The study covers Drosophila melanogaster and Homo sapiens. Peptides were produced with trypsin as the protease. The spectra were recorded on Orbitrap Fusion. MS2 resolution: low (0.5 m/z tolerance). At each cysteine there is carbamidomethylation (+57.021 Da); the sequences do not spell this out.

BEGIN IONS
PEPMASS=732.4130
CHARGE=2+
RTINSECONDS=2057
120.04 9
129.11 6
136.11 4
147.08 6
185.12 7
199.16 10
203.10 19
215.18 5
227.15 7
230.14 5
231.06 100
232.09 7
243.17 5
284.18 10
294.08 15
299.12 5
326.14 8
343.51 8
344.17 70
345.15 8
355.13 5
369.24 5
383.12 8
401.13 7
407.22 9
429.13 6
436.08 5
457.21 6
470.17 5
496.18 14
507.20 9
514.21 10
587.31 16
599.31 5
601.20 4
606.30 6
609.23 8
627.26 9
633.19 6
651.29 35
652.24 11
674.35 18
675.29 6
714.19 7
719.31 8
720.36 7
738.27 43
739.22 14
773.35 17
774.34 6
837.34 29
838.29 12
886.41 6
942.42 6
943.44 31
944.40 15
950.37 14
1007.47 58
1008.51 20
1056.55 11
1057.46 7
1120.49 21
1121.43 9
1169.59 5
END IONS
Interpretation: TELLGLVSPFLM[+15.9949]K - confident
Mods: oxidation on M12
Chemical formula: C68H114N14O19S
Calculated monoisotopic mass: 1462.8105 Da
Precursor neutral mass: 1462.811 Da
Order taken from the database: T1-E2, P9-F10
Fragment matches:
120.04	imm(F)
129.11	y1-H2O
147.08	y1
203.10	a2
231.06	b2
294.08	y2
326.14	b3-H2O
344.17	b3
407.22	y3
429.13	a4
457.21	b4
496.18	b5-H2O
514.21	b5
599.31	a6
609.23	b6-H2O
627.26	b6
633.19	y5-H2O
651.29	y5
652.24	y5 isotope
738.27	y6
739.22	y6 isotope
837.34	y7
838.29	y7 isotope
950.37	y8
1007.47	y9
1008.51	y9 isotope
1120.49	y10
1121.43	y10 isotope